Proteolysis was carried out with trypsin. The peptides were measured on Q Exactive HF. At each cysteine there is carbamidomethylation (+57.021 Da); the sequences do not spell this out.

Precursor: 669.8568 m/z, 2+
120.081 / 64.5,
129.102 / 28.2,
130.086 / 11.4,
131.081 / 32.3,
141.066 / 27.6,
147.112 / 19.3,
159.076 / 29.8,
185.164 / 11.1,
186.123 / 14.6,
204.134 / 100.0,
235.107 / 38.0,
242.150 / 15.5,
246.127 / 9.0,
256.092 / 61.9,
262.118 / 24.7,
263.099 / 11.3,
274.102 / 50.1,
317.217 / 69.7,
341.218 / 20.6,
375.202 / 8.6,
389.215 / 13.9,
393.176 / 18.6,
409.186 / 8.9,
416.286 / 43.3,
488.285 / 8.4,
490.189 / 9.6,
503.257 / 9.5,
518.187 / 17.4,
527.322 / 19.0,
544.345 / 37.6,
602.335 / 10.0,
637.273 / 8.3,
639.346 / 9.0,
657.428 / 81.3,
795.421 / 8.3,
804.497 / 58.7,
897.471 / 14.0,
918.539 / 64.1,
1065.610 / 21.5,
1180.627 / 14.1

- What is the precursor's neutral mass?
  Multiplying (m/z − 1.00728) by 2 gives a neutral mass of 1337.699 Da.

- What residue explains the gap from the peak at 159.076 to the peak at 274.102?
  The observed gap, 115.026, agrees with the residue mass of aspartate (D), 115.027.

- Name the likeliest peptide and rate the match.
  1. ASDFNFLQVLGK, probability 0.99

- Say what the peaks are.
  - 204.134: y2
- 657.428: y6
- 317.217: y3
- 120.081: imm. F
- 918.539: y8
- 256.092: b3-H2O
- 804.497: y7
- 274.102: b3
- 416.286: y4
- 544.345: y5
- 131.081: a2
- 159.076: b2
- 129.102: y1-H2O
- 141.066: b2-H2O
- 262.118: int(FN)
- 1065.610: y9
- 341.218: int(LQV)
- 147.112: y1
- 527.322: y5-NH3
- 518.187: b5-NH3
- 242.150: int(LQ)
- 186.123: y2-H2O
- 1180.627: y10
- 389.215: int(FLQ)
- 130.086: y1-NH3
- 503.257: int(NFLQ)
- 409.186: int(FNF)
- 375.202: int(NFL)
- 488.285: int(FLQV)